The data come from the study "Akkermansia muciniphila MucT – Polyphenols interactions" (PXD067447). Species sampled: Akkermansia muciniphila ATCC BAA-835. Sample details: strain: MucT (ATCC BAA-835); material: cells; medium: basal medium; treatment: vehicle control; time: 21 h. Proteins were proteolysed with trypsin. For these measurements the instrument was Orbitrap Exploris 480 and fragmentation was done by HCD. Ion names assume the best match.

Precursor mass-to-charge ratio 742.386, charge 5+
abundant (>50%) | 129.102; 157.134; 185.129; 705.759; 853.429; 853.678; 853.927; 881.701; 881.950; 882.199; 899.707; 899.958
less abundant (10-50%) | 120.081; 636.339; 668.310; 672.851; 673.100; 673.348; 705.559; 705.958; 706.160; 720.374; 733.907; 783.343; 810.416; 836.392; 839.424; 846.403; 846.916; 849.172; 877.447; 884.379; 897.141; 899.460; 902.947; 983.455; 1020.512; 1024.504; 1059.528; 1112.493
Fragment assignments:
  129.102 y1-H2O+
  157.134 a2+
  185.129 b2+
  668.310 y6+
  705.559 y33^5
  705.759 y33^5 isotope
  705.958 y33^5 2nd isotope
  706.160 y33^5 3rd isotope
  783.343 y7+
  846.403 y15++
  884.379 y8+
  902.947 y16++
  983.455 y9+
  1020.512 b11+
  1059.528 y19++
  1112.493 y10+
Candidate: IAIGADHAGVDLKETVAELLKAWGHEVTDMGTMTK (probable, 90%)
PTMs: none
Chemical formula: C162H263N43O52S2
Calculated mass: 3706.8699 Da
Matched intensity: 38%
Protein: Serine hydroxymethyltransferase (glyA, B2UM06)
Residues the ladder does not order: I1-A2, I3-D11, L12-V16, A17-L19, K21-H25, M30-K35